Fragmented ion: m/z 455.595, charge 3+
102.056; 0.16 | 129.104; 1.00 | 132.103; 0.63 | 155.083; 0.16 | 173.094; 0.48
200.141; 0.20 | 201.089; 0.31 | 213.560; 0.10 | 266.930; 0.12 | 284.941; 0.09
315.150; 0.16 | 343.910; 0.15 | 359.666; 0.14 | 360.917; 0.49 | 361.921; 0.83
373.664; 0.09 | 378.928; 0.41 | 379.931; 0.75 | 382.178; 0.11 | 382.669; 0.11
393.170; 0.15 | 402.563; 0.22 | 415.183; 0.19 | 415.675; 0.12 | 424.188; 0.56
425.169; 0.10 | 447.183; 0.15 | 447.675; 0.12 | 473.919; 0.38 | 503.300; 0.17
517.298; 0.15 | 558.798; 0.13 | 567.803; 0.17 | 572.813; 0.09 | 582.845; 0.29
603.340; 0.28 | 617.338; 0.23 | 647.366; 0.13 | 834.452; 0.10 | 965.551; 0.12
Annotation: immonium E = 102.056, y1 = 132.103, a2 = 173.094, b2 = 201.089, b10-H2O(2+) = 558.798, b10(2+) = 567.803, y10(2+) = 582.845, b11(2+) = 617.338, y11(2+) = 647.366, y8 = 965.551
Peptide call: AEAKYKERGTVL
Estimated probability: 0.90
PTMs: none
Chemical formula: C60H101N17O19
Calculated monoisotopic mass: 1363.7460 Da
Share of listed intensity explained: 26%
Cleavages seen: 5 of 11
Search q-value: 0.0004
Protein: Vacuolar-sorting protein SNF8 (SNF8, Q96H20)
Residues: 17-28
Species: Homo sapiens

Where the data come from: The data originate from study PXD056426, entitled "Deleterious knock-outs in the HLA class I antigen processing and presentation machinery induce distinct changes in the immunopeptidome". The sample is from Homo sapiens. Experimental condition: strain: HAP1; material: cultured cells; extract: HLA class I immunopeptides (W6/32 immunoprecipitation). No enzymatic digestion preceded the measurement of these peptides. How were the spectra acquired? On Q Exactive HF, using HCD.